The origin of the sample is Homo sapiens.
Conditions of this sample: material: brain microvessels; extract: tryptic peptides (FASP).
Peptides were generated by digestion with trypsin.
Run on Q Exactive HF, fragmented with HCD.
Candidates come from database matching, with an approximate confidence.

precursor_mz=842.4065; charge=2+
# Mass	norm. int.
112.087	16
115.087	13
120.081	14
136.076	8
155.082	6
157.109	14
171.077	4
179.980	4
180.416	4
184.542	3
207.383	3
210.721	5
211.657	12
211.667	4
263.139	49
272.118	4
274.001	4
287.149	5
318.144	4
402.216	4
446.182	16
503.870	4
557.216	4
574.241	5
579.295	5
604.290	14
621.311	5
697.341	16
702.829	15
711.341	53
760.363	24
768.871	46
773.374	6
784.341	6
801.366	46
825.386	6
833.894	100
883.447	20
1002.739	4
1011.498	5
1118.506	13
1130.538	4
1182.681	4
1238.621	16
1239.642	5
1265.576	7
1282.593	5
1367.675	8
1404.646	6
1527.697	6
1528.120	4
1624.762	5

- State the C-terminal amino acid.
  It is phenylalanine (F).

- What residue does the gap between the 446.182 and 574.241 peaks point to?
  The gap equals 128.059 and corresponds to glutamine (Q), which has a residue mass of 128.059.

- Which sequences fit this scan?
  1) RC[+57.0215]EQVQPGYFRPF - 99%

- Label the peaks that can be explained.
  112.087 (Imm-R-NH3), 120.081 (Imm-F), 136.076 (Imm-Y), 155.082 (internal PG), 263.139 (y2), 318.144 (internal PGY), 402.216 (y3-NH3), 446.182 (b3), 557.216 (b4-NH3), 574.241 (b4), 621.311 (internal PGYFR), 702.829 (b11-NH3²⁺), 711.341 (b11²⁺), 773.374 (a6), 784.341 (b6-NH3), 801.366 (b6), 833.894 (prec-NH3²⁺), 883.447 (y7), 1011.498 (y8), 1118.506 (b9), 1238.621 (y10), 1265.576 (b10), 1367.675 (y11), 1404.646 (b11-NH3), 1527.697 (y12)

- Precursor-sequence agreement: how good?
  Computed m/z 842.4066, giving -0.2 ppm error.

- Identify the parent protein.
  Laminin subunit beta-2 (LAMB2, P55268), residues 551 to 563.

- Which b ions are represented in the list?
  b3, b4, b6, b9, b10 and b11.